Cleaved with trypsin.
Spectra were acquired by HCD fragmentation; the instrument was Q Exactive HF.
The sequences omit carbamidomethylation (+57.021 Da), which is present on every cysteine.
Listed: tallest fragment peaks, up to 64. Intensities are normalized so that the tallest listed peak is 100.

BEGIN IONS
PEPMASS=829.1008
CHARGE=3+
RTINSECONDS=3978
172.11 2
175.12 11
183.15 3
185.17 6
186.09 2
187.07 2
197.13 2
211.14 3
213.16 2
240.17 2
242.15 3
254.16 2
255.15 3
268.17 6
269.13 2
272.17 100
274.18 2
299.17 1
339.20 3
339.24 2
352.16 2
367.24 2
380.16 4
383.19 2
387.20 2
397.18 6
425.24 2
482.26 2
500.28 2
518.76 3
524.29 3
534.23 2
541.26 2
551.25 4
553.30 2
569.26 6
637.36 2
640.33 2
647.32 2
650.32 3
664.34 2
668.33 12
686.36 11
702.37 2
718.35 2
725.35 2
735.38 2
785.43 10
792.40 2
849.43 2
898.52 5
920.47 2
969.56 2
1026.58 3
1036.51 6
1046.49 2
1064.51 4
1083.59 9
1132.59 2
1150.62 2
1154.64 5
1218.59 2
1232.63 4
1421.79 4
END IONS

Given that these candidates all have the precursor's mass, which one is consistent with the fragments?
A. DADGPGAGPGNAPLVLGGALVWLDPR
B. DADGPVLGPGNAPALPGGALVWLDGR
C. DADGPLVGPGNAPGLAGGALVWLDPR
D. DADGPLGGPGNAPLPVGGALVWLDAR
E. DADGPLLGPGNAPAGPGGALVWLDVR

C; DADGPLVGPGNAPGLAGGALVWLDPR. The b and y ion matches total 11 for A, 6 for B, 18 for C, 3 for D and 4 for E.

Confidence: firm, 99%
Peak assignments:
y1: 175.12
PL-CO internal: 183.15
LV-CO internal: 185.17
NA internal: 186.09
b2: 187.07
PL internal: 211.14
LV internal: 213.16
GLA internal: 242.15
y2-H2O: 254.16
y2-NH3: 255.15
GPL internal: 268.17
PGN internal: 269.13
y2: 272.17
GLAG internal: 299.17
GPLV internal: 367.24
DGPL internal: 383.19
y3: 387.20
y4: 500.28
b6-H2O: 551.25
b6: 569.26
a7: 640.33
b7-H2O: 650.32
b7: 668.33
y5: 686.36
b8: 725.35
y6: 785.43
y7: 898.52
y8: 969.56
y9: 1026.58
a12: 1036.51
b12-H2O: 1046.49
b12: 1064.51
y10: 1083.59
y11: 1154.64
b14: 1218.59
y14: 1421.79